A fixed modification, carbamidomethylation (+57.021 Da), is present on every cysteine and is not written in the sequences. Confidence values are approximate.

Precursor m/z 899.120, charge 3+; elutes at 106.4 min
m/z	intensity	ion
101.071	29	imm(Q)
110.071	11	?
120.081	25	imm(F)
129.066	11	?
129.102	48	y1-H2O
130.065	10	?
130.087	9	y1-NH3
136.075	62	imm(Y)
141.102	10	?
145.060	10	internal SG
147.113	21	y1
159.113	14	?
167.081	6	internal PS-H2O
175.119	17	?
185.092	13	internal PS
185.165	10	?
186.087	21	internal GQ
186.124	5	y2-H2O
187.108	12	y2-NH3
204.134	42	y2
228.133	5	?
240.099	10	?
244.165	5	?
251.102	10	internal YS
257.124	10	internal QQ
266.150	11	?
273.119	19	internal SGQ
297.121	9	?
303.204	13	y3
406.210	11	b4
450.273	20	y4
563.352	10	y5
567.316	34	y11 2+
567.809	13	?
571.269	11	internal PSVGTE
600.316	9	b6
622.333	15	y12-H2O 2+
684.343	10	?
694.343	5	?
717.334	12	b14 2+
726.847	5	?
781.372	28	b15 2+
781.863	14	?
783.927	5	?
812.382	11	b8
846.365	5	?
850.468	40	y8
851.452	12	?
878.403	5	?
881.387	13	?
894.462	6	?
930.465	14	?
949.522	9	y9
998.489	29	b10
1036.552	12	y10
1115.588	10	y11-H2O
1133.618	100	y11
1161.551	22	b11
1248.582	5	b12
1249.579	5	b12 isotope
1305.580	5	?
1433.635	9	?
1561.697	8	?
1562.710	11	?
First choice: KYGGPPPDSVYSGQQPSVGTEIFVGK with an M+1 precursor
Confidence: 0.80
Runners-up: KYGGPPPDSVYSGQQ(deam)PSVGTEIFVGK (prob. 0.05)
The extra dalton could be deamidation or an isotope peak.
From protein: Heterogeneous nuclear ribonucleoprotein Q (SYNCRIP, O60506)
Position in protein: 143-168
Species: Homo sapiens

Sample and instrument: Sample from Homo sapiens. Sample details: strain: primary erythroid progenitor (CFU-E) cells; material: whole cell lysate; clinical group: healthy donor; treatment: unstimulated, growth factor deprived; method: label-free LC-MS/MS, Q Exactive. Proteins were digested with trypsin. Fragmented using HCD.